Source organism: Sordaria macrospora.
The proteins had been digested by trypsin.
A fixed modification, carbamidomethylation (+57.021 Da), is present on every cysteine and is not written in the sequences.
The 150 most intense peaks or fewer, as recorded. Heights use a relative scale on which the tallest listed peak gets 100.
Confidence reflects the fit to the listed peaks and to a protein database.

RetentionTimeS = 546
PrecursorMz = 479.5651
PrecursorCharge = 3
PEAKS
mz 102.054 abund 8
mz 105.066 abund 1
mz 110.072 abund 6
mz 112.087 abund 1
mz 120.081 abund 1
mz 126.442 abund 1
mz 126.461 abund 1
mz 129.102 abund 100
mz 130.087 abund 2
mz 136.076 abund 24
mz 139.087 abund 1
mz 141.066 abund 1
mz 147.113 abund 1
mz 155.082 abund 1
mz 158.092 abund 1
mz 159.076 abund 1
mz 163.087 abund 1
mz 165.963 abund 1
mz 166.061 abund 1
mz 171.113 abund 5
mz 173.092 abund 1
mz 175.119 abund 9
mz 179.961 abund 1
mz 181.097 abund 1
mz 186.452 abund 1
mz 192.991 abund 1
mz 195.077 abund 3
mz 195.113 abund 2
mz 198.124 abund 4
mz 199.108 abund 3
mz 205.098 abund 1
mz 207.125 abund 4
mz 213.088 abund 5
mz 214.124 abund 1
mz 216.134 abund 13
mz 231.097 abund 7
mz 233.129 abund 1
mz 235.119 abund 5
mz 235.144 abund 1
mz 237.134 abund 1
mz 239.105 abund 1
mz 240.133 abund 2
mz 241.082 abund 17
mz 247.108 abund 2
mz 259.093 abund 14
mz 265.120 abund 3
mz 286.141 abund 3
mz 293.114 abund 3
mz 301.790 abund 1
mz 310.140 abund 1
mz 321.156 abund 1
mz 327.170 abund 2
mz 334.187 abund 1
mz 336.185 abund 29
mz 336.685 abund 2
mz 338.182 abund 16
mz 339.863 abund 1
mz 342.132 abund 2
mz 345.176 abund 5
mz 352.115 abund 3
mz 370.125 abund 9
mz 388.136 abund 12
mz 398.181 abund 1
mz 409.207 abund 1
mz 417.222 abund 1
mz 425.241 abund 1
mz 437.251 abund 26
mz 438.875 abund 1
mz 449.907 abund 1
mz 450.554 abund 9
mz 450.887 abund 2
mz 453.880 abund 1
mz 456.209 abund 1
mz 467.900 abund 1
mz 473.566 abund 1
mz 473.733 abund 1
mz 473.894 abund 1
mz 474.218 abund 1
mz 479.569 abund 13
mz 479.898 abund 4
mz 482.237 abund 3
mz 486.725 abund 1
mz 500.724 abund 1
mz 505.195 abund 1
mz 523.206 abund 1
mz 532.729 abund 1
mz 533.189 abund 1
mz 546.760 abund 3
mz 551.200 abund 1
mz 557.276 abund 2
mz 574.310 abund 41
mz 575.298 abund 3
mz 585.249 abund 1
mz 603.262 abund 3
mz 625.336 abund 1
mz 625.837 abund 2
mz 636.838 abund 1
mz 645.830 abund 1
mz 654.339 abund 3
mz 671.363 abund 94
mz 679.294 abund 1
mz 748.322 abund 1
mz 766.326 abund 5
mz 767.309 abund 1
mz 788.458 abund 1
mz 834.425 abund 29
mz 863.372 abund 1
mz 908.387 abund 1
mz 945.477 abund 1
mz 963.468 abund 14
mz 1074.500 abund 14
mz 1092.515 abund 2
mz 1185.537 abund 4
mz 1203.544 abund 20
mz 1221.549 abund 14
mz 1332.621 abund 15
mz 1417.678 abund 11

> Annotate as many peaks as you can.
y1 at 175.119 | y2 at 338.182 | y3 at 437.251 | y4 at 574.310 | y5 at 671.363 | y5++ at 336.185 | y6 at 834.425 | y7 at 963.468 | y7++ at 482.237 | y8 at 1092.515 | y8++ at 546.760 | y9 at 1221.549 | y10+++ at 450.554 | b2 at 216.134 | b3 at 345.176 | b3++ at 173.092 | b4 at 474.218 | b5 at 603.262 | b6 at 766.326 | b7 at 863.372 | b8++ at 500.724 | y1-NH3 at 158.092 | y2-NH3 at 321.156 | y5-NH3 at 654.339 | y6-NH3++ at 409.207 | y8-H2O at 1074.500 | y9-H2O at 1203.544 | y10-NH3 at 1332.621 | b2-H2O at 198.124 | b2-NH3 at 199.108 | b3-H2O at 327.170 | b4-H2O at 456.209 | b5-H2O at 585.249 | b6-H2O at 748.322 | parent-H2O+++ at 473.566 | parent-NH3+++ at 473.894 | parent+++ at 479.569 | int. PH-CO at 207.125 | int. EE-CO at 231.097 | int. PH at 235.119 | int. HV at 237.134 | int. EE-H2O at 241.082 | int. EE at 259.093 | int. EY-CO at 265.120 | int. EY at 293.114 | int. PHV at 334.187 | int. EEE-H2O at 370.125 | int. EEE at 388.136 | int. YPH at 398.181 | int. EEEY at 551.200 | E immonium at 102.054 | H immonium at 110.072 | R-NH3 immonium at 112.087 | Y immonium at 136.076 | y5++ 13C at 336.685 | y10+++ 13C at 450.887

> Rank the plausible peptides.
SKEEEYPHVYR [99%]